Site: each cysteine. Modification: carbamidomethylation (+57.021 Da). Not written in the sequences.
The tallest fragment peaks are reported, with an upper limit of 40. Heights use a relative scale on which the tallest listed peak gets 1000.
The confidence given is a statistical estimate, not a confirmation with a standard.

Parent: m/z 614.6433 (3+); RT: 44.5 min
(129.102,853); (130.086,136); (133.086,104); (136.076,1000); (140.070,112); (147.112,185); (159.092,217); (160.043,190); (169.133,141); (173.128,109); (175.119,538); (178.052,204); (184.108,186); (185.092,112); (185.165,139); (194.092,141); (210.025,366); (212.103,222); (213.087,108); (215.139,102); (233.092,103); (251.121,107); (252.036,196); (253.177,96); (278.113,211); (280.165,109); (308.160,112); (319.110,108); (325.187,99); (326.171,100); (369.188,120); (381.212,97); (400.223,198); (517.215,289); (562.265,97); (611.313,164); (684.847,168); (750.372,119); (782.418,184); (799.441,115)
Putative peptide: QTLMFSATYPEEIRR
Match probability: 0.90
Modifications: none | Theoretical neutral mass: 1840.9142 Da | Error: -3.3 ppm | Matched intensity: 38% | Bond coverage: 5 of 14
What each peak is:
(129.102,853) "?"; (130.086,136) "?"; (133.086,104) "?"; (136.076,1000) "imm. Y"; (140.070,112) "?"; (147.112,185) "?"; (159.092,217) "?"; (160.043,190) "?"; (169.133,141) "?"; (173.128,109) "?"; (175.119,538) "y1"; (178.052,204) "?"; (184.108,186) "?"; (185.092,112) "?"; (185.165,139) "?"; (194.092,141) "?"; (210.025,366) "?"; (212.103,222) "b2-H2O"; (213.087,108) "b2-NH3"; (215.139,102) "?"; (233.092,103) "?"; (251.121,107) "?"; (252.036,196) "?"; (253.177,96) "?"; (278.113,211) "?"; (280.165,109) "?"; (308.160,112) "?"; (319.110,108) "?"; (325.187,99) "b3-H2O"; (326.171,100) "b3-NH3"; (369.188,120) "?"; (381.212,97) "?"; (400.223,198) "y6++"; (517.215,289) "?"; (562.265,97) "?"; (611.313,164) "y10++"; (684.847,168) "y11++"; (750.372,119) "y12++"; (782.418,184) "y6-NH3"; (799.441,115) "y6"

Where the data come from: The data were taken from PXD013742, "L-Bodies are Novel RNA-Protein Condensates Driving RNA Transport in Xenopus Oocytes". The biological material was derived from Xenopus laevis. Sample details: material: oocyte lysate, cross-linked, size-exclusion void-volume fractions; time: stage II oocyte. The proteins underwent trypsin digestion. Mass spectrometer: Q Exactive.